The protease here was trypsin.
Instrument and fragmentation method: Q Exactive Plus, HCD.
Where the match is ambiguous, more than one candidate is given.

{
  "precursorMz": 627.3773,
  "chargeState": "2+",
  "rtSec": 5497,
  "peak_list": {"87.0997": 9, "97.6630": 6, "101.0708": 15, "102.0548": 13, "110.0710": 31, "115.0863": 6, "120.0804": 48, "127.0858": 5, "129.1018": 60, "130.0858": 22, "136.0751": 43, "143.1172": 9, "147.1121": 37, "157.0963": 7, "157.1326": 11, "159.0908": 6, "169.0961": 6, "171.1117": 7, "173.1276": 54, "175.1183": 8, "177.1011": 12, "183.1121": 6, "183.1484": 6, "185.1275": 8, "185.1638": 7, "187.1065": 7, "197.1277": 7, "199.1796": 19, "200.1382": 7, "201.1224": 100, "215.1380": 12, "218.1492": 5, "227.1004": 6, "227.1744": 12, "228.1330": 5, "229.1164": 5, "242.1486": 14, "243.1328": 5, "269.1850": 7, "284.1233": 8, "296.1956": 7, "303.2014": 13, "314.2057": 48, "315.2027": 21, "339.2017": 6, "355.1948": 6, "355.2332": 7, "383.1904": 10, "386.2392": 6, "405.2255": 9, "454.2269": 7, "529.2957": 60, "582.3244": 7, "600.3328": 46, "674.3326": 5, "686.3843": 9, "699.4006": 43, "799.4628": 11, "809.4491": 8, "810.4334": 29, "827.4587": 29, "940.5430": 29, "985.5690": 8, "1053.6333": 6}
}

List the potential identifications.
- SLLLQVAPEGVK	0.99

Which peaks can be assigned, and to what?
mz,ion
201.1224,b(2)
529.2957,y(5)
129.1018,y(1)-H2O
173.1276,a(2)
314.2057,b(3)
600.3328,y(6)
699.4006,y(7)
147.1121,y(1)
827.4587,y(8)
810.4334,y(8)-NH3
940.5430,y(9)
130.0858,y(1)-NH3
199.1796,internal LL-CO
101.0708,Q immonium
242.1486,internal LQ
303.2014,y(3)
102.0548,E immonium
227.1744,internal LL
383.1904,internal PEGV
405.2255,y(8)-H2O 2+
143.1172,internal VA-CO
809.4491,y(8)-H2O
284.1233,internal PEG
171.1117,internal VA
582.3244,y(6)-H2O
157.0963,internal GV
355.2332,internal LLQ
296.1956,b(3)-H2O
200.1382,internal QV-CO
227.1004,internal PE
1053.6333,y(10)
183.1121,b(2)-H2O
169.0961,internal AP
228.1330,internal QV